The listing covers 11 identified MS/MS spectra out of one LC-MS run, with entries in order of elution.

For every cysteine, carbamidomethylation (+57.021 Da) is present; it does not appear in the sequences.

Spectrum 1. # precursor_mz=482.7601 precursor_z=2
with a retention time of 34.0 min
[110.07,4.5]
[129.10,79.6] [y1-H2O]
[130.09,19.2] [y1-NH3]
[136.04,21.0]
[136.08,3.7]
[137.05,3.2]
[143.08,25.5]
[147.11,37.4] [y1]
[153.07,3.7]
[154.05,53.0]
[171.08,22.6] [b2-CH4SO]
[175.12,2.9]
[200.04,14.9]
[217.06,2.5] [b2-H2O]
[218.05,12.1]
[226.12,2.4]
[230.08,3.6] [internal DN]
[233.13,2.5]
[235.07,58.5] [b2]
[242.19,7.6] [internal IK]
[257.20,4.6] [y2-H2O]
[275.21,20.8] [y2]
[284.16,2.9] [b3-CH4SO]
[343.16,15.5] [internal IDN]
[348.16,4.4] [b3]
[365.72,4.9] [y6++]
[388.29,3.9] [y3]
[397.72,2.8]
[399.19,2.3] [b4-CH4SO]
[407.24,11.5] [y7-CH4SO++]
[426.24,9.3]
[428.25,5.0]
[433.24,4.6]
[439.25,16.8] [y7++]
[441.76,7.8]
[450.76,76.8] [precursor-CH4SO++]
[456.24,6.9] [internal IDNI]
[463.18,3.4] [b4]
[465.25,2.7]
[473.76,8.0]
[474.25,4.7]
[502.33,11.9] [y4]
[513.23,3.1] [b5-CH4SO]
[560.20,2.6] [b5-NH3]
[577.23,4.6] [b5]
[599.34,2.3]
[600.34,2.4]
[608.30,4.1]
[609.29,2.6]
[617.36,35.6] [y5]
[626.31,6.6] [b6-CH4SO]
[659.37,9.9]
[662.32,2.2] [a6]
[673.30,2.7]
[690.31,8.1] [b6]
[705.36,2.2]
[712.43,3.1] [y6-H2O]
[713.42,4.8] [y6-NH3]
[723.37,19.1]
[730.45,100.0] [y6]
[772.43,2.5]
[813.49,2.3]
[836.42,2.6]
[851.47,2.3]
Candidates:
* SM(ox)IDNIKK - high
Chemical formula: C40H73N11O14S

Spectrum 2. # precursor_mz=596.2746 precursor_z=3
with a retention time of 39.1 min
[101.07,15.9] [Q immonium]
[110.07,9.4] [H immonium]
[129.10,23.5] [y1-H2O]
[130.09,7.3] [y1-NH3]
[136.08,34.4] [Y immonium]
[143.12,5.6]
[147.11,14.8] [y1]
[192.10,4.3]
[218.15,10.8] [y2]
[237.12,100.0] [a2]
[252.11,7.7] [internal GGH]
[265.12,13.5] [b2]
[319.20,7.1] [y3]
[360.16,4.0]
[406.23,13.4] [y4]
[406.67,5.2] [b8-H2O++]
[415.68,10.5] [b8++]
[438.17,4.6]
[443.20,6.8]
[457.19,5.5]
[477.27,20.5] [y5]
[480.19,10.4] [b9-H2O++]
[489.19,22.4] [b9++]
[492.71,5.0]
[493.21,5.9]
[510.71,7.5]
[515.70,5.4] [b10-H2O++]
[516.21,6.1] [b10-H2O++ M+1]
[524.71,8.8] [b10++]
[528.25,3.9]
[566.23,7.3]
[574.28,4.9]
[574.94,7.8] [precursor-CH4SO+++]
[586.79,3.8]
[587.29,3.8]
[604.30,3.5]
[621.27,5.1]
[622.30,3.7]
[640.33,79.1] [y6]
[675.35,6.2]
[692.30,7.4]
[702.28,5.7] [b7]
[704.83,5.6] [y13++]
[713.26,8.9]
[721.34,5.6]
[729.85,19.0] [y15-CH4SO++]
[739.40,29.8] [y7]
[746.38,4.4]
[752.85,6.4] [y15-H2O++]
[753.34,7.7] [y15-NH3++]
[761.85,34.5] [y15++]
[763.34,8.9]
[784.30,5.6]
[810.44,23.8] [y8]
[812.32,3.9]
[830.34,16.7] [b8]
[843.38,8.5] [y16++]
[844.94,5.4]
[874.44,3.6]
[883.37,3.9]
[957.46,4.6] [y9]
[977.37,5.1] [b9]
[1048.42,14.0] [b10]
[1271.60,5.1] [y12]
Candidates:
* TYGGHGEQM(ox)AVYASTAK - high
Chemical formula: C76H115N21O27S
Likely co-fragmented peptide: KNTPYAAQM(ox)AAQDCAK (3+), giving 493.21 y4, 621.27 y5, 675.35 b6, 692.30 y6, 746.38 b7, 763.34 y7, 874.44 b8

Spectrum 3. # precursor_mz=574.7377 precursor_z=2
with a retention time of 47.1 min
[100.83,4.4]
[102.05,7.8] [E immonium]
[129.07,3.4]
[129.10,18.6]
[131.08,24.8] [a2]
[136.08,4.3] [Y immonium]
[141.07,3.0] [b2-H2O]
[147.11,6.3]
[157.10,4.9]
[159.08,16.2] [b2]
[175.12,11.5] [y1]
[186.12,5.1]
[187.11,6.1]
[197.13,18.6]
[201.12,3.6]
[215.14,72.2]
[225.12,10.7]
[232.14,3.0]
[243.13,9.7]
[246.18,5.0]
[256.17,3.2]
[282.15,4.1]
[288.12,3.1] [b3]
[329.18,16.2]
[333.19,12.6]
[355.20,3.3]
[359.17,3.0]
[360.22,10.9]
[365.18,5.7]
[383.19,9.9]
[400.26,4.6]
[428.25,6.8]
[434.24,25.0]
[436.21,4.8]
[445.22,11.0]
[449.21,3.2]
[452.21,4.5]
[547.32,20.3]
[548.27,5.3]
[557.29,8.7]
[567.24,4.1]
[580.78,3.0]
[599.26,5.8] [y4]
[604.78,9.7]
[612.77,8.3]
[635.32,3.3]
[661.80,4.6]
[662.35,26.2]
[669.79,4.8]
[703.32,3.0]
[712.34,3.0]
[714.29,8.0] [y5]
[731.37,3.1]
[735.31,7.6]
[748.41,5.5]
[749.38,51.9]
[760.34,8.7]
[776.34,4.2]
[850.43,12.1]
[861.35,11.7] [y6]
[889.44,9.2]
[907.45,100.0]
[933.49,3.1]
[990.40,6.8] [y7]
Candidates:
* SAEFDYCTR - fairly high
Chemical formula: C48H69N13O18S
Likely co-fragmented peptide: EIGTSDITGTR (2+), giving 243.13 b2, 333.19 y3, 434.24 y4, 547.32 y5, 662.35 y6, 749.38 y7, 850.43 y8, 907.45 y9

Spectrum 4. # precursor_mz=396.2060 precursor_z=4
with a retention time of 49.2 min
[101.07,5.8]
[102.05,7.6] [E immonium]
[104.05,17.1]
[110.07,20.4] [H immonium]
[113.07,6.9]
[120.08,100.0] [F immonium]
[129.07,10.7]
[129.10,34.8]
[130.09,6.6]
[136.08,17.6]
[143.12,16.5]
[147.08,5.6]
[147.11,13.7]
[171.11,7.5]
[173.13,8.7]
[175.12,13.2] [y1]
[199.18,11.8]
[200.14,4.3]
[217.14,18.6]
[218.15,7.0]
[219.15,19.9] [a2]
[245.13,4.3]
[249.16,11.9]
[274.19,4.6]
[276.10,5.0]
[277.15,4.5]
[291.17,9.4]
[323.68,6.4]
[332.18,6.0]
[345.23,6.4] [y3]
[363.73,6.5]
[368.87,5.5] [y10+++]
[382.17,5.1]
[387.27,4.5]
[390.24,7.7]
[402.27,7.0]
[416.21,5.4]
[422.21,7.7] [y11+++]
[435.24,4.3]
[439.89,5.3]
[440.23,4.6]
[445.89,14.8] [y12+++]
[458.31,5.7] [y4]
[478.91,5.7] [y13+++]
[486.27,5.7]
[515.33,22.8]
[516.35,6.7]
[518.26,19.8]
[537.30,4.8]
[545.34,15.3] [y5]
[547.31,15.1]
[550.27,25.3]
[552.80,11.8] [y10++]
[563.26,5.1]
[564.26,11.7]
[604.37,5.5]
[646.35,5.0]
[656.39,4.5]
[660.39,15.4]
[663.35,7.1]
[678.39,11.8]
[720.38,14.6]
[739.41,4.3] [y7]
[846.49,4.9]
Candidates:
* FVACHEVGHSLGLR - high
Chemical formula: C69H108N22O19S

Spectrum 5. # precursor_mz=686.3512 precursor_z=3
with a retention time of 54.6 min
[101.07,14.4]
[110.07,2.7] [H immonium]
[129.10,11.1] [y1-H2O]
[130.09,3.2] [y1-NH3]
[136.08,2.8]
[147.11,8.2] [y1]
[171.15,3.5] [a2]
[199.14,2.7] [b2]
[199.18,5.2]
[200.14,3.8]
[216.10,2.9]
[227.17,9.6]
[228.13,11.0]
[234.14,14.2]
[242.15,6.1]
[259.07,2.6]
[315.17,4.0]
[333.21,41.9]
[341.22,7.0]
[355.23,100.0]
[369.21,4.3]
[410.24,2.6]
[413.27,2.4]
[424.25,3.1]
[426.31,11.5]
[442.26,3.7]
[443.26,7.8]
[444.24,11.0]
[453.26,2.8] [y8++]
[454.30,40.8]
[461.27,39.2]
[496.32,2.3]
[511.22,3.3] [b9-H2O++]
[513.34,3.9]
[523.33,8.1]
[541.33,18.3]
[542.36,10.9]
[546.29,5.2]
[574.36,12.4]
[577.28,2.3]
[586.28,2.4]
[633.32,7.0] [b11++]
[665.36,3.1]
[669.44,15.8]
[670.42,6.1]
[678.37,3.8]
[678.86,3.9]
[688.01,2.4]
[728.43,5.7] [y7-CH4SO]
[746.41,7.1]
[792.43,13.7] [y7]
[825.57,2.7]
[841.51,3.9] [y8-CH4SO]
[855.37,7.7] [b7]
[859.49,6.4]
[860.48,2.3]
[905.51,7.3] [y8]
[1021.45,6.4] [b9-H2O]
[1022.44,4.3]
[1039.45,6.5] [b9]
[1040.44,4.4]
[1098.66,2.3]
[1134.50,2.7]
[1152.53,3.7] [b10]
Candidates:
* VVEHECTPSILGM(ox)VDKVK - fairly high
Chemical formula: C88H149N23O29S2

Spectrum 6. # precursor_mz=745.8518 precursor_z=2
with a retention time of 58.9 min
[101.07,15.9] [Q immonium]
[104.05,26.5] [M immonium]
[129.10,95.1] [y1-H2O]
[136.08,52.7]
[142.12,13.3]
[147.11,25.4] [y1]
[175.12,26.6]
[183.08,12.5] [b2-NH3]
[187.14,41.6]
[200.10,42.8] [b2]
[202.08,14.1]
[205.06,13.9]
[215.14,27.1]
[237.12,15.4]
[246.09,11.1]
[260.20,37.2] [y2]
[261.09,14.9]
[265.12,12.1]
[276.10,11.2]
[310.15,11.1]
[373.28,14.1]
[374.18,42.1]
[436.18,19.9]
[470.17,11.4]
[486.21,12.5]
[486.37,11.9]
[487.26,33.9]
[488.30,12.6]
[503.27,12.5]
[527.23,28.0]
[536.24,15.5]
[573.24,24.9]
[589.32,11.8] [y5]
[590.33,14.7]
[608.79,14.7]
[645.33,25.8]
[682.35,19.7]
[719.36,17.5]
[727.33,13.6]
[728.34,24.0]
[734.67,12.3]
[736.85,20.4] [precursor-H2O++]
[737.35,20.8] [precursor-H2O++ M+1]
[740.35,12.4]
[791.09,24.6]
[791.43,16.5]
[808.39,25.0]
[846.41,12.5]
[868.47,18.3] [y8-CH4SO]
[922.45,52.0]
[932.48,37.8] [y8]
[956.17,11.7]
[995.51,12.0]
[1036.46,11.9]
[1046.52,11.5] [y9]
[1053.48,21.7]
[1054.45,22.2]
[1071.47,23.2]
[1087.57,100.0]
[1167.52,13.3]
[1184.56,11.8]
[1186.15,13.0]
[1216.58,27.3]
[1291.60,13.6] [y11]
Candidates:
* AQMNNPM(ox)VDVDLK - high
Chemical formula: C61H103N17O22S2
Likely co-fragmented peptide: QALNREEDDLMNYNVQER (3+), giving 175.12 y1, 645.33 y5, 808.39 y6, 1053.48 y8, 1071.47 b9, 1184.56 b10

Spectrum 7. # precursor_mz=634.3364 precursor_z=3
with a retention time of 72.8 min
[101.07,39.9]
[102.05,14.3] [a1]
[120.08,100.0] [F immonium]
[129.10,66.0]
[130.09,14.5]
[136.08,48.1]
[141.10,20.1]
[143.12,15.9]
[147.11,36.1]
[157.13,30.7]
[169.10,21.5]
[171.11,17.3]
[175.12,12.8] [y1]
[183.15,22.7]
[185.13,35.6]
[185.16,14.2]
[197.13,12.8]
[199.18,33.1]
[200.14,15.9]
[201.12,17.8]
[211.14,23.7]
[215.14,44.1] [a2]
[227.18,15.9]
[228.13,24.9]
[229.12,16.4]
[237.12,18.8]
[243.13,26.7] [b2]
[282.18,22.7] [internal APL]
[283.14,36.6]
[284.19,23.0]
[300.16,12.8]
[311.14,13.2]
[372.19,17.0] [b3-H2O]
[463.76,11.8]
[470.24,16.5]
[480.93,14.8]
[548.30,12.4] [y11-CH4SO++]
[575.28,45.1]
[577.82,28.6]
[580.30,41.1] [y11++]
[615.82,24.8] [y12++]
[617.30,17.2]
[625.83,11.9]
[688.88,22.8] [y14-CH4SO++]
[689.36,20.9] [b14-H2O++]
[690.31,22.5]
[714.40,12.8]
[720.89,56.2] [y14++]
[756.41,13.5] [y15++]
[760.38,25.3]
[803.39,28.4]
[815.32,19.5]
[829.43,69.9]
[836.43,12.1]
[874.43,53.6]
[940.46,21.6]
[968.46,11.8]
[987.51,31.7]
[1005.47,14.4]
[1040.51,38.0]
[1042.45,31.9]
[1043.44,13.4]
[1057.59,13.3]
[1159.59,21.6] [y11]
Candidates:
* ELFAPLAPAADKGNAIM(ox)R - fairly high
Chemical formula: C84H137N23O25S

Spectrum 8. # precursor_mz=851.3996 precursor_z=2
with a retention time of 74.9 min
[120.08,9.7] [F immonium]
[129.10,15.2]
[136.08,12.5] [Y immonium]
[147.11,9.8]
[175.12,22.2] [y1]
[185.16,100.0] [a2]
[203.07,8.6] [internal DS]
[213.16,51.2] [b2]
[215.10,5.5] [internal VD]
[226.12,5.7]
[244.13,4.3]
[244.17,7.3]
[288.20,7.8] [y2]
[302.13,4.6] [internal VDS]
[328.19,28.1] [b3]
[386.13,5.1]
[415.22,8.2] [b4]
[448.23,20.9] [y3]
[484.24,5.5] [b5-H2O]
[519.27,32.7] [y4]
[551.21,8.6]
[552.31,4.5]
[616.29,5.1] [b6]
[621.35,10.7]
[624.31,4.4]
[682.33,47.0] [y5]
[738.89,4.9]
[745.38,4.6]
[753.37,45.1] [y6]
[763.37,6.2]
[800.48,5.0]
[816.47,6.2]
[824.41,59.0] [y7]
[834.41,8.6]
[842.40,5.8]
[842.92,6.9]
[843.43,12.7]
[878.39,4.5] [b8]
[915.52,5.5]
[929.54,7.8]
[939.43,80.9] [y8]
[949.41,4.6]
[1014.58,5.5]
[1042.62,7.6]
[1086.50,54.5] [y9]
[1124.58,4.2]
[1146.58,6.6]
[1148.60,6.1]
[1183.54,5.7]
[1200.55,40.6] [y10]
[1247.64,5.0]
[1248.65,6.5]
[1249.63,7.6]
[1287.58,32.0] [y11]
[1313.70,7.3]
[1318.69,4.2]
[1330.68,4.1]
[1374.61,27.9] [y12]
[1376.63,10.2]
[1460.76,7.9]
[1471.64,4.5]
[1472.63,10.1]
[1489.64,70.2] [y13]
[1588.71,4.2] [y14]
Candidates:
* IVDSSNFDAAYACLR - high
Chemical formula: C73H112N20O25S

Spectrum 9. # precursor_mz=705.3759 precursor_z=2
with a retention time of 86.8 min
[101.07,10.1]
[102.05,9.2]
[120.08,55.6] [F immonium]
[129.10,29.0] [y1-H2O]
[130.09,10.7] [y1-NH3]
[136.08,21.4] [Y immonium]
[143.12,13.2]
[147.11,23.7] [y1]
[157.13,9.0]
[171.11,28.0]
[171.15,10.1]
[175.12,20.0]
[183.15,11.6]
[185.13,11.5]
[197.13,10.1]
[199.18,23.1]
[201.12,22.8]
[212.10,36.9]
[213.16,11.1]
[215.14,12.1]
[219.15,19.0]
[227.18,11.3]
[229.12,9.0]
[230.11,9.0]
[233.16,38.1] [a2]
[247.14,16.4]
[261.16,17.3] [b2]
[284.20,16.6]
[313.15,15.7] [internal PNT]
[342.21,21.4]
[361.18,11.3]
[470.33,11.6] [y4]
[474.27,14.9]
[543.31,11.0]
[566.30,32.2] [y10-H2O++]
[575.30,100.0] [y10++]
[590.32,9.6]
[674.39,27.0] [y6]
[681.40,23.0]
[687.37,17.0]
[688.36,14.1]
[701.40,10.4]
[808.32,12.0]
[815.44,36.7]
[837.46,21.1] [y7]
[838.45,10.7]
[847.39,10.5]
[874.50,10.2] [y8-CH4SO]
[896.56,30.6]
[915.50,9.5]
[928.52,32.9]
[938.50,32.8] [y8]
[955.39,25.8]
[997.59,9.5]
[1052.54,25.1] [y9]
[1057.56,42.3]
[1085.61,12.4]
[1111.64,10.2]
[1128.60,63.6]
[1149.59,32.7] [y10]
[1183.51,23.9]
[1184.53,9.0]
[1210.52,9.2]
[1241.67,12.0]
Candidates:
* LFPNTYGM(ox)PLIK - high
Chemical formula: C67H104N14O17S

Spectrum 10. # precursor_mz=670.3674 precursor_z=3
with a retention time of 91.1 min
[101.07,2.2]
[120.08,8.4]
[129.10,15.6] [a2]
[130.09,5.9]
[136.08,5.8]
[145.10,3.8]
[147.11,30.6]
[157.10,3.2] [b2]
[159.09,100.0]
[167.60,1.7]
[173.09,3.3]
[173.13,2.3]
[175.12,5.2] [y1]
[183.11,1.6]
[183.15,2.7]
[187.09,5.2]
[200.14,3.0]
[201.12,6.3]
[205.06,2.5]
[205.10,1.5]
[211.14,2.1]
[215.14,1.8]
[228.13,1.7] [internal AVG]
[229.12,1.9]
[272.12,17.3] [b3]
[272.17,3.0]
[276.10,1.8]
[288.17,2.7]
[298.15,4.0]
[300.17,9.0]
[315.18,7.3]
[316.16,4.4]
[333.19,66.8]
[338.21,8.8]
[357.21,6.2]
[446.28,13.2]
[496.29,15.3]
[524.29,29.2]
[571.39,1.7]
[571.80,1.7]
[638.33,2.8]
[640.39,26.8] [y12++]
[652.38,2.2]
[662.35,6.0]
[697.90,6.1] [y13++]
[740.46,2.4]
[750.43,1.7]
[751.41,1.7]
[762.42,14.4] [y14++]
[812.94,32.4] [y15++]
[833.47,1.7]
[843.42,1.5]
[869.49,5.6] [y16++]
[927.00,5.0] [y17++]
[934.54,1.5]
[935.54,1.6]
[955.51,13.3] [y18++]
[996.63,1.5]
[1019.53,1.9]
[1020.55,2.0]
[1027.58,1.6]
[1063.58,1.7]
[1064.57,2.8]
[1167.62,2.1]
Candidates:
* VGDITEDPIAAVGRMPLVR - fairly high
Chemical formula: C87H149N25O27S

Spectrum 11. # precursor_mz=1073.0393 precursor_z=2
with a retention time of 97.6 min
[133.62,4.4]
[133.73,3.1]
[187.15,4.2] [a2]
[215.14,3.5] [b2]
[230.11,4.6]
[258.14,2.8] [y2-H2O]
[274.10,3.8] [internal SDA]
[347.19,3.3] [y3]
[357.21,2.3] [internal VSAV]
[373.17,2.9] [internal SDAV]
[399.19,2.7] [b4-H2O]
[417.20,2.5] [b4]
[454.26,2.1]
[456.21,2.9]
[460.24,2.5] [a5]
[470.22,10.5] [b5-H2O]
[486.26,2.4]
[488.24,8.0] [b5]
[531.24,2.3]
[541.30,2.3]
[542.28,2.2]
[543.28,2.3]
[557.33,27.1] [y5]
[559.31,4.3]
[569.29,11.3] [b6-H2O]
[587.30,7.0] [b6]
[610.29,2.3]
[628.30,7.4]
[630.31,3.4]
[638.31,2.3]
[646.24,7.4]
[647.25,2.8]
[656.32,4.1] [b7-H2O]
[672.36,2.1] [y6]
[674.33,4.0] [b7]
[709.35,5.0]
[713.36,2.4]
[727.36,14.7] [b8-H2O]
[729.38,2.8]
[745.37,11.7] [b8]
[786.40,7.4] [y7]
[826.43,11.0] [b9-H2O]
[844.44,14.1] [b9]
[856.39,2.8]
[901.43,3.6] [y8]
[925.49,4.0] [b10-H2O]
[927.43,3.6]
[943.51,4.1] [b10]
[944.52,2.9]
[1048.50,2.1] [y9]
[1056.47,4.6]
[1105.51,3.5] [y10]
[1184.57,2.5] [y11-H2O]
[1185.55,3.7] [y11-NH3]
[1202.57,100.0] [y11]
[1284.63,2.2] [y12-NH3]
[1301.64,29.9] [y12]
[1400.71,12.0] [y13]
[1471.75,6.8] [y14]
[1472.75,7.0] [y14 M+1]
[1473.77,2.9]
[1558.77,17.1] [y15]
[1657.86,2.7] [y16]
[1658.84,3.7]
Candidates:
* TLSDAVSAVVPGFDNDPIAEK - high
Chemical formula: C94H149N23O34

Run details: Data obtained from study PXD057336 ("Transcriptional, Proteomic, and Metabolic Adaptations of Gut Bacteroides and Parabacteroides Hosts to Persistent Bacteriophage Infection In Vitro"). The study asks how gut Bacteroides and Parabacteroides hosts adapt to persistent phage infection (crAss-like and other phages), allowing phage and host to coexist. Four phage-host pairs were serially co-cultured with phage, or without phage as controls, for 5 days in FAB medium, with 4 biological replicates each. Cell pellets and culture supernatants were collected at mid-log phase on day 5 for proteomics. For digestion, trypsin was used. Recorded with HCD fragmentation (instrument: Orbitrap Exploris 480).